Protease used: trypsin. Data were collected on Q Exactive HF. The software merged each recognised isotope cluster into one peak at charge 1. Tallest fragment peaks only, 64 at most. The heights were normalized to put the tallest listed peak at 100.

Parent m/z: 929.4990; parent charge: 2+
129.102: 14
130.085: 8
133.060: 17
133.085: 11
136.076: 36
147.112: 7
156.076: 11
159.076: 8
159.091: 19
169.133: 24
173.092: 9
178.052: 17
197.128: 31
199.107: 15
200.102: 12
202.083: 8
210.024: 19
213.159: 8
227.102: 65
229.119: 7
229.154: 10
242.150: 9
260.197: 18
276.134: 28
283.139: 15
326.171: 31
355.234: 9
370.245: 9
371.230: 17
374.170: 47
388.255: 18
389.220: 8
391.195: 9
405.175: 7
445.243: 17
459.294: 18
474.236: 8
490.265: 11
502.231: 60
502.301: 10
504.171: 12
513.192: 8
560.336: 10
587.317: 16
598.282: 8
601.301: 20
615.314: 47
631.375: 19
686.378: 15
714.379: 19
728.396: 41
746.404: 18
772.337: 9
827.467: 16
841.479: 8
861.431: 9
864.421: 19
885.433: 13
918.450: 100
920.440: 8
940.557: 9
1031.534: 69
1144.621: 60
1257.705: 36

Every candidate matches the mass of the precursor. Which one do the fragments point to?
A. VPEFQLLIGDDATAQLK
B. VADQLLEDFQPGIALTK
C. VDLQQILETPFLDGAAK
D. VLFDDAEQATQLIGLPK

A fits best.

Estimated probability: 99%
Peak assignments: y1-H2O+ = 129.102, y1-NH3+ = 130.085, y1+ = 147.112, a2+ = 169.133, internal AT = 173.092, b2+ = 197.128, internal PE-CO = 199.107, internal AQ = 200.102, internal PE = 227.102, internal QL = 242.150, y2+ = 260.197, internal FQ = 276.134, b3+ = 326.171, internal QLL = 355.234, y3-H2O+ = 370.245, y3-NH3+ = 371.230, internal PEF = 374.170, y3+ = 388.255, internal FQL = 389.220, internal EFQ = 405.175, y4+ = 459.294, internal PEFQ = 502.231, internal FQLL = 502.301, y5+ = 560.336, b5+ = 601.301, internal PEFQL = 615.314, y6+ = 631.375, b6+ = 714.379, y7-H2O+ = 728.396, y7+ = 746.404, b7+ = 827.467, y8+ = 861.431, y9+ = 918.450, b8+ = 940.557, y10+ = 1031.534, y11+ = 1144.621, y12+ = 1257.705